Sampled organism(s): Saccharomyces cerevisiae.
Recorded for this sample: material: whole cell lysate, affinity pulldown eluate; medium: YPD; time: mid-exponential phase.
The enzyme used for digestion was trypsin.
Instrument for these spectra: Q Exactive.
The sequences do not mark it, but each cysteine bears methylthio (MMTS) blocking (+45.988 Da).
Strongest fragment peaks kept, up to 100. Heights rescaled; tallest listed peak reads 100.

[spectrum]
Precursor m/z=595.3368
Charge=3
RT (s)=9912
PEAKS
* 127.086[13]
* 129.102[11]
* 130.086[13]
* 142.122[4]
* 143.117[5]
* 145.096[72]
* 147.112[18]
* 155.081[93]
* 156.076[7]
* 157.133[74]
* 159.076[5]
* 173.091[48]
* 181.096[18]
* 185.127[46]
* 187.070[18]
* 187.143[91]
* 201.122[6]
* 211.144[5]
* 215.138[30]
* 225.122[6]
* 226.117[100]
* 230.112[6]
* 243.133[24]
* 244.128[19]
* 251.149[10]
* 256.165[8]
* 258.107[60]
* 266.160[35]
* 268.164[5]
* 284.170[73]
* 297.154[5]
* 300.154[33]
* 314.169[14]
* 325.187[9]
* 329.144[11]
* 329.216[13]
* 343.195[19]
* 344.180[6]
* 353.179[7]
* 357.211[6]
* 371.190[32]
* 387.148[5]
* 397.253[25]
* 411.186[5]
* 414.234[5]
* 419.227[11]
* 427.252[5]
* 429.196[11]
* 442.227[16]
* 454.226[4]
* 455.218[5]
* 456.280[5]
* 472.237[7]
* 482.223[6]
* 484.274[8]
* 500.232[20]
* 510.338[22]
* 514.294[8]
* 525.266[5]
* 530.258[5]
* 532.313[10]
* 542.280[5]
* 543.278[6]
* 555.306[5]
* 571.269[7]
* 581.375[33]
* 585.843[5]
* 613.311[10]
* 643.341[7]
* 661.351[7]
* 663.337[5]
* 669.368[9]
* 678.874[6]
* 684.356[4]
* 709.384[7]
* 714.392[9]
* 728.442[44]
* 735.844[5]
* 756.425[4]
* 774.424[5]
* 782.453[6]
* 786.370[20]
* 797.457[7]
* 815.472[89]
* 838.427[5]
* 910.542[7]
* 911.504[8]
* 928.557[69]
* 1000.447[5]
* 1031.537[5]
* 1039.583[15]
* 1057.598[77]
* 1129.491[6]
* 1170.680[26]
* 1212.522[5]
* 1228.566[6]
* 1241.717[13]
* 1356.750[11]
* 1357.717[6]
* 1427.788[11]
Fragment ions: 226.117 -> b3-H2O, 155.081 -> b2-H2O, 815.472 -> y7, 1057.598 -> y9, 157.133 -> internal AI-CO, 284.170 -> y2, 145.096 -> a2, 928.557 -> y8, 258.107 -> internal ADA, 173.091 -> b2, 185.127 -> internal AI, 728.442 -> y6, 266.160 -> y2-H2O, 300.154 -> internal IAD, 581.375 -> y5, 371.190 -> internal AIAD, 215.138 -> internal LE-CO, 1170.680 -> y10, 397.253 -> y3, 243.133 -> internal LE, 510.338 -> y4, 244.128 -> b3, 187.070 -> internal AD, 147.112 -> y1, 1039.583 -> y9-H2O, 314.169 -> internal ALE, 329.216 -> a4, 1241.717 -> y11, 130.086 -> y1-NH3, 129.102 -> y1-H2O, 429.196 -> internal DALE, 419.227 -> internal LSFA, 1427.788 -> y13, 1356.750 -> y12, 251.149 -> internal IH, 714.392 -> y13++, 256.165 -> internal AIA, 514.294 -> y14+++, 910.542 -> y8-H2O, 797.457 -> y7-H2O, 709.384 -> b8-H2O, 201.122 -> internal LS, 225.122 -> internal LE-H2O, 543.278 -> b6, 357.211 -> b4, 678.874 -> y12++, 838.427 -> b9-H2O, 525.266 -> b6-H2O, 159.076 -> internal AD-CO, 427.252 -> internal ALEL, 585.843 -> y10++
Plausible peptides: {"ATAIADALELSFALIHK": 0.99}
Mods: none
Mass error: +0.3 ppm
Explained intensity: 76%
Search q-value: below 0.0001
Protein match: Ribose-phosphate pyrophosphokinase 5 (PRS5, Q12265)
Protein positions: 292-308
Observed mass: 1782.989 Da
Order not fixed by the main ion series: A1-T2